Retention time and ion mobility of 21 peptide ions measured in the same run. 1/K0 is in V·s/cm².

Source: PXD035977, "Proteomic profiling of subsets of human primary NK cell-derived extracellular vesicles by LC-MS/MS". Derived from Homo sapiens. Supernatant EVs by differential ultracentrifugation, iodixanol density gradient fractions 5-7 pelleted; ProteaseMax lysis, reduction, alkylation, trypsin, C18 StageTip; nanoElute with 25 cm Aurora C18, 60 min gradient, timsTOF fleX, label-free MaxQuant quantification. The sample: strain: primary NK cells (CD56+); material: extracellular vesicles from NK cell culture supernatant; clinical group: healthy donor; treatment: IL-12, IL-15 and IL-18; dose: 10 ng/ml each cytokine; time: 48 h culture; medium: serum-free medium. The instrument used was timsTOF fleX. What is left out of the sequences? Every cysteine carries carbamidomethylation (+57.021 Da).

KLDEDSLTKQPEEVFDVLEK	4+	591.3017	36.9	0.861
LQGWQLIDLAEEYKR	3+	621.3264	40.6	0.896
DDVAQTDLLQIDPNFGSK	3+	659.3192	42.4	0.876
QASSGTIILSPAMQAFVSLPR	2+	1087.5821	52.9	1.263
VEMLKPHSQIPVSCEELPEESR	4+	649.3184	23.7	0.961
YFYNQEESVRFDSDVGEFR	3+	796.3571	32.0	1.012
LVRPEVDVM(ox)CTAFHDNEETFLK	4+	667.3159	29.6	0.957
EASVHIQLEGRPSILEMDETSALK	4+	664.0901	33.5	0.961
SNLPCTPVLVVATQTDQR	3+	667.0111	33.1	0.974
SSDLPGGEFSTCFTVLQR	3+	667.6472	40.1	0.896
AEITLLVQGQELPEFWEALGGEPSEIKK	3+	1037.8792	56.2	1.223
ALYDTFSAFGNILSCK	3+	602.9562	52.5	0.908
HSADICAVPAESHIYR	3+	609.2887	16.0	0.922
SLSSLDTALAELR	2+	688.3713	40.0	0.988
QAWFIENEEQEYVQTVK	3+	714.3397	38.0	0.912
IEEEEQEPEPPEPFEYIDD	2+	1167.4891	44.7	1.240
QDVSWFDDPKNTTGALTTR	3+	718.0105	29.2	0.916
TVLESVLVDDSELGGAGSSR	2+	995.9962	38.5	1.163
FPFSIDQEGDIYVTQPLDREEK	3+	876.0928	41.4	1.094
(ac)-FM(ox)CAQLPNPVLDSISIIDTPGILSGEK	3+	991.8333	63.2	1.087
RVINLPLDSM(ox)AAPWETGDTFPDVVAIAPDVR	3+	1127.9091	54.2	1.146